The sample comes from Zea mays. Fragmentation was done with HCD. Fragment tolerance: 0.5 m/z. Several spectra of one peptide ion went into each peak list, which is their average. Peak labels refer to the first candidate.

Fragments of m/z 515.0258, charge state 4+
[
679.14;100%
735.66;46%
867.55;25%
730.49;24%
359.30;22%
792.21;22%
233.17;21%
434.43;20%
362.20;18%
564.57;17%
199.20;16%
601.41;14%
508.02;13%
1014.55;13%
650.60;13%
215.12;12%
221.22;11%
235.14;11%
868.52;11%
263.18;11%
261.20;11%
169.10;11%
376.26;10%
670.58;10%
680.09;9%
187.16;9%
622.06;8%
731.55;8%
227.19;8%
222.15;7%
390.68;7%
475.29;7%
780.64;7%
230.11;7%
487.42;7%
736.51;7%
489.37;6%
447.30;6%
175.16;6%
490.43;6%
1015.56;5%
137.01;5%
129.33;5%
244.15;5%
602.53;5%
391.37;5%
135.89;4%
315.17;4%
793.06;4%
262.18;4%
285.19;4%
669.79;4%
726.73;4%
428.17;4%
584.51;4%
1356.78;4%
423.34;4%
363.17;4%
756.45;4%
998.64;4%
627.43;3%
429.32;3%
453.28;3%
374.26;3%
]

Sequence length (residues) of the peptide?
Peptide length = 18 residues.

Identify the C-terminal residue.
R (arginine).

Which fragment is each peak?
y1 at 175.16; a2 at 187.16; b2 at 215.12; y3 at 359.30; b3 at 362.20; b3 isotope at 363.17; y7(2+) at 434.43; b4 at 475.29; y4 at 487.42; y8(2+) at 508.02; y9(2+) at 564.57; y5 at 601.41; y5 isotope at 602.53; y10(2+) at 622.06; y11(2+) at 650.60; y12(2+) at 679.14; y6 at 730.49; y6 isotope at 731.55; y13(2+) at 735.66; y14(2+) at 792.21; y7 at 867.55; y7 isotope at 868.52; y8 at 1014.55; y8 isotope at 1015.56; y12 at 1356.78

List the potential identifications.
VDFILLGGDLFHENKPSR 99%

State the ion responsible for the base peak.
m/z 679.14 is identified as y12(2+), representing the last 12 residues (GGDLFHENKPSR), charge 2+.

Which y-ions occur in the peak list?
y1, y3, y4, y5, y6, y7, y8, y9, y10, y11, y12, y13 and y14.

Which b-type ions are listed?
b2, b3 and b4.